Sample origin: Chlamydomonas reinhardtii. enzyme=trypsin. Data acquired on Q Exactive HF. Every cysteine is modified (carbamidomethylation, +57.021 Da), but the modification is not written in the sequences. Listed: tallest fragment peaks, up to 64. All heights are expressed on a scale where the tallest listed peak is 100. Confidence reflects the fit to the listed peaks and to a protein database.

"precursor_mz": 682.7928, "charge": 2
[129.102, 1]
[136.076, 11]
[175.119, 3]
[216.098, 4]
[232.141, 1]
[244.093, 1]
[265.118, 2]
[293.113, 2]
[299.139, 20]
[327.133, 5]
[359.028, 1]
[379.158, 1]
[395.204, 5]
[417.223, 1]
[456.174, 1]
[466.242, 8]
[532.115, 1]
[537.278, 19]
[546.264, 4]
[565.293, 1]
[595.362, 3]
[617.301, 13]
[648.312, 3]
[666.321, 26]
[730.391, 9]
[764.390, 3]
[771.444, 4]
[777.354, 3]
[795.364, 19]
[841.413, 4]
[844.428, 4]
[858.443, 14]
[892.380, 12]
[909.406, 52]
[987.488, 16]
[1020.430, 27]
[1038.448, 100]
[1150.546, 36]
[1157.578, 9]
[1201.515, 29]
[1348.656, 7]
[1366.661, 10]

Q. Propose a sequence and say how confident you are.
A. YYENEEAAYGR (prob. 0.99)

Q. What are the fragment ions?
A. y9 = 1038.448, y8 = 909.406, y10 = 1201.515, y9-H2O = 1020.430, y6 = 666.321, a2 = 299.139, y7 = 795.364, y5 = 537.278, y8-NH3 = 892.380, immonium Y = 136.076, y4 = 466.242, y3 = 395.204, b2 = 327.133, internal EN-CO = 216.098, y7-H2O = 777.354, y6-H2O = 648.312, y1 = 175.119, internal YE = 293.113, internal YE-CO = 265.118, y2 = 232.141, internal EN = 244.093, b3 = 456.174

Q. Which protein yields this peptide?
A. NADH dehydrogenase [ubiquinone] 1 alpha subcomplex subunit 12 (CHLRE_11g467767v5, Q6UP31), residues 61 to 71.

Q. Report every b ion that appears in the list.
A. b2 and b3.

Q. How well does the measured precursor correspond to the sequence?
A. Referenced to the computed m/z of 682.7913, the error is +2.2 ppm.